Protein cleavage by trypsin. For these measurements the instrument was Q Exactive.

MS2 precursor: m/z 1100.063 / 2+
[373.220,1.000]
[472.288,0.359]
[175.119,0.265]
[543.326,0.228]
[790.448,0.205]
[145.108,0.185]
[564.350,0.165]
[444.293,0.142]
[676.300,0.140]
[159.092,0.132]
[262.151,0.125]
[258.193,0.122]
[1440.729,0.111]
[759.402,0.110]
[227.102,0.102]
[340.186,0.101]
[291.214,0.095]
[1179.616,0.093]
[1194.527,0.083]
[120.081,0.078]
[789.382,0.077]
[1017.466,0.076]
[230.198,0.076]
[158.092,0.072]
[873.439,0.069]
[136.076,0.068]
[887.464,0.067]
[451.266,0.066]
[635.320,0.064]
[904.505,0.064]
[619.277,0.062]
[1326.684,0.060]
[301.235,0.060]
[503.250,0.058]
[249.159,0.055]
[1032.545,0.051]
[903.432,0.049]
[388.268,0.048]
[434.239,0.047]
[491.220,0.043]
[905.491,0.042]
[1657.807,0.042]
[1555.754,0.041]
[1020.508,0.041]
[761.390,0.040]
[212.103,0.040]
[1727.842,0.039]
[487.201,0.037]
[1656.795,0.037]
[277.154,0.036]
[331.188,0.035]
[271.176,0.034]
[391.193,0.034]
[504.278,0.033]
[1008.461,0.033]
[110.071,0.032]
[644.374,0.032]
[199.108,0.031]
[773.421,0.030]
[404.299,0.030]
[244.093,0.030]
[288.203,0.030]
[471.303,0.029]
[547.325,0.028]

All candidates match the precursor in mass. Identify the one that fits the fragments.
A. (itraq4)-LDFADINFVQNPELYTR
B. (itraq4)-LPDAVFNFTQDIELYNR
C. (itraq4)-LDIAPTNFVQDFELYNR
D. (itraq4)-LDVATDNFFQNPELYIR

D fits best. Looking at matched b and y ions, we get 5 for A, 2 for B, 3 for C and 20 for D.

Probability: 0.99
Fragment matches:
373.220,b2
472.288,b3
175.119,y1
543.326,b4
790.448,y6
145.108,cleaved tag
564.350,y4
444.293,a3
258.193,b1
1440.729,y11
759.402,b6
227.102,PE internal
340.186,PEL internal
1179.616,y9
120.081,imm F
230.198,a1
158.092,y1-NH3
873.439,b7
136.076,imm Y
887.464,y7-NH3
451.266,y3
1326.684,y10
503.250,PELY internal
249.159,LY-CO internal
1032.545,y8
434.239,y3-NH3
1657.807,y13 iso1
1555.754,y12
1020.508,b8
212.103,NP internal
1727.842,y14
1656.795,y13
277.154,LY internal
271.176,y2-NH3
644.374,b5
199.108,PE-CO internal
773.421,y6-NH3
288.203,y2
547.325,y4-NH3